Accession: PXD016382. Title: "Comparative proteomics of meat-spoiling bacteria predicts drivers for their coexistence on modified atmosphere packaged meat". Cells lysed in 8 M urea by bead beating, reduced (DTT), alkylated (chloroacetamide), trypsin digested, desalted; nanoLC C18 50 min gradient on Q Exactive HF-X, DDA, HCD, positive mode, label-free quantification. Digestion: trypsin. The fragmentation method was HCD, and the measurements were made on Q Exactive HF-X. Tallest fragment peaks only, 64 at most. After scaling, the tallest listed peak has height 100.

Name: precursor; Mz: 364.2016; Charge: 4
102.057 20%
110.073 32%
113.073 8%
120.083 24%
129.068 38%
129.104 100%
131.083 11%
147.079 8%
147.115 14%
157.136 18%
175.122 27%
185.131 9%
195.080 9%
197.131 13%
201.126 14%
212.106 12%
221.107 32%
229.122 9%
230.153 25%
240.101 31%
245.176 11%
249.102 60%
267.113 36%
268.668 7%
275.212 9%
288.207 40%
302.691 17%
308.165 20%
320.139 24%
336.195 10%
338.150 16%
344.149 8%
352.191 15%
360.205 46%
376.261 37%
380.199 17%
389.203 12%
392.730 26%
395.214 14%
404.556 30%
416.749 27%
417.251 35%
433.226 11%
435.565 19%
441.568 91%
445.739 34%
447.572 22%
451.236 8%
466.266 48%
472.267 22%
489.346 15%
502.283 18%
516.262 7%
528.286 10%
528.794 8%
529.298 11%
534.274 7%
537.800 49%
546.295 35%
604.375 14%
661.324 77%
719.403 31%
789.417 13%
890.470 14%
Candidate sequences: {"IEHALTKDEELR": 0.99}
Formula: C62H104N18O22
Precursor mass error: +13.8 ppm
Intensity explained: 37%
Bonds covered: 11 of 11
Observed mass: 1452.777 Da
Interpreted peaks: 102.057 [imm E] | 110.073 [imm H] | 175.122 [y1] | 288.207 [y2] | 320.139 [internal-EHA-H2O] | 338.150 [internal-EHA] | 380.199 [b3] | 395.214 [y6^2] | 404.556 [y10^3] | 417.251 [y3] | 433.226 [b4-H2O] | 445.739 [y7^2] | 447.572 [y11^3] | 451.236 [b4] | 502.283 [y8^2] | 528.286 [y4-H2O] | 528.794 [y9-H2O^2] | 529.298 [y9-H2O^2 isotope] | 537.800 [y9^2] | 546.295 [y4] | 661.324 [y5] | 789.417 [y6] | 890.470 [y7]